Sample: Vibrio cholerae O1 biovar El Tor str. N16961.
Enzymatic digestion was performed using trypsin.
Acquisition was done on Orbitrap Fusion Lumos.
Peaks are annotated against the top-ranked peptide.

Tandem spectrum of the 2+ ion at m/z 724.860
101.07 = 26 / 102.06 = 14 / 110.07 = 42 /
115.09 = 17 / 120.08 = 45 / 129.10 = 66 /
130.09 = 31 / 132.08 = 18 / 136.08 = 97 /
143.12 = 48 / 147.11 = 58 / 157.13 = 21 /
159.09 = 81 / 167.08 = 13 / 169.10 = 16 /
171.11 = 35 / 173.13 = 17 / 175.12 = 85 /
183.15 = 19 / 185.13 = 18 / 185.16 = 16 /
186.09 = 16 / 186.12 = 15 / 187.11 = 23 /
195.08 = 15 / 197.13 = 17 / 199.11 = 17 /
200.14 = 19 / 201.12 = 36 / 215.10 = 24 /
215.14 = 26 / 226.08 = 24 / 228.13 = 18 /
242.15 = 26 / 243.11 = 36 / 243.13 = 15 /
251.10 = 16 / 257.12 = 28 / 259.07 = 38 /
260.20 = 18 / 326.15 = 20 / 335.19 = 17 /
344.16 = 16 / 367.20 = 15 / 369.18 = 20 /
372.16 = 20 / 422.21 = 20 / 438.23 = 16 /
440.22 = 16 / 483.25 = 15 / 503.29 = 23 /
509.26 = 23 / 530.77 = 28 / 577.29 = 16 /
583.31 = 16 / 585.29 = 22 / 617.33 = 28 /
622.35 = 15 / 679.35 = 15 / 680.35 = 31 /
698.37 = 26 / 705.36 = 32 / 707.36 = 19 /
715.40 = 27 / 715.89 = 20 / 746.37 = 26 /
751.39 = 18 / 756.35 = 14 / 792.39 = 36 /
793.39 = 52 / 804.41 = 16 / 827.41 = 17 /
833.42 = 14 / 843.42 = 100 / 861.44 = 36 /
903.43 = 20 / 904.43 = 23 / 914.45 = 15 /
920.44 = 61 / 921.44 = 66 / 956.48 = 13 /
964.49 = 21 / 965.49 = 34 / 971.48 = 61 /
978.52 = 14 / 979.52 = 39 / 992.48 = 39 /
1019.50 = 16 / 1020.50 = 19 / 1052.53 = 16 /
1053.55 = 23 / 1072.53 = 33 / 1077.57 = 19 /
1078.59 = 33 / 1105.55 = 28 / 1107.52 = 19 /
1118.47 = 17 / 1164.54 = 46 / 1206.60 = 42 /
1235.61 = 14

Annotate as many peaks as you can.
147.11 y1; 335.19 y3; 585.29 y5; 698.37 y6; 861.44 y7; 992.48 y8; 1105.55 y9; 1206.60 y10; 243.11 b2; 344.16 b3; 129.10 y1-18; 130.09 y1-17; 680.35 y6-18; 843.42 y7-18; 422.21 y7-18(2+); 226.08 b2-17; 326.15 b3-18; 440.22 b4-17; 101.07 imm Q; 136.08 imm Y

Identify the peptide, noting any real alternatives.
NQTLMYLSYSTK - 0.99

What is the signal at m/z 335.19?
The signal at m/z 335.19 is annotated y3: the last 3 residues (STK), charge 1+.